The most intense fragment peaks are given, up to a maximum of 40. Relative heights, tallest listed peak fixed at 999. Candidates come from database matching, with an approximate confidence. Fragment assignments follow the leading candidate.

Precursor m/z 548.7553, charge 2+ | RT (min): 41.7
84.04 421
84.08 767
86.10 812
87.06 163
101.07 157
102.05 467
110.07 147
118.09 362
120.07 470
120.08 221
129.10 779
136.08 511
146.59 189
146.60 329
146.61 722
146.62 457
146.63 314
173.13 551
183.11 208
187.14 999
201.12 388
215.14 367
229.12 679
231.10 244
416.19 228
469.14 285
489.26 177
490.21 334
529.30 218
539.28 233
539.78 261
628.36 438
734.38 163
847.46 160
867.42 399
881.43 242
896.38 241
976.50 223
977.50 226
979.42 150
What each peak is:
| m/z | ion |
|---|---|
| 469.14 | y4+ |
| 896.38 | y8+ |
| 201.12 | b2+ |
| 529.30 | b5+ |
| 628.36 | b6+ |
| 183.11 | b2-H2O+ |
| 173.13 | a2+ |
| 84.04 | imm(E-H2O) |
| 84.08 | imm(K-NH3) |
| 86.10 | imm(L/I) |
| 102.05 | imm(E) |
Sequence: SLKEAVDMTC
ID confidence: probable, 90%
Other possibilities: none
Mods: none
Elemental formula: C44H77N11O17S2
Theoretical neutral mass: 1095.4940 Da
Precursor mass error: +1.8 ppm
Share of listed intensity explained: 33%
Bonds covered: 3 of 9
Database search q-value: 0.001
Species: Homo sapiens
Observed mass: 1095.496 Da
Residues whose order the peaks leave open: S1-L2, K3-A5, D7-C10

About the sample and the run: Sample: Homo sapiens. The analysis was done without digesting the sample with a protease. Instrument used: Orbitrap Fusion. Fragmentation used: HCD.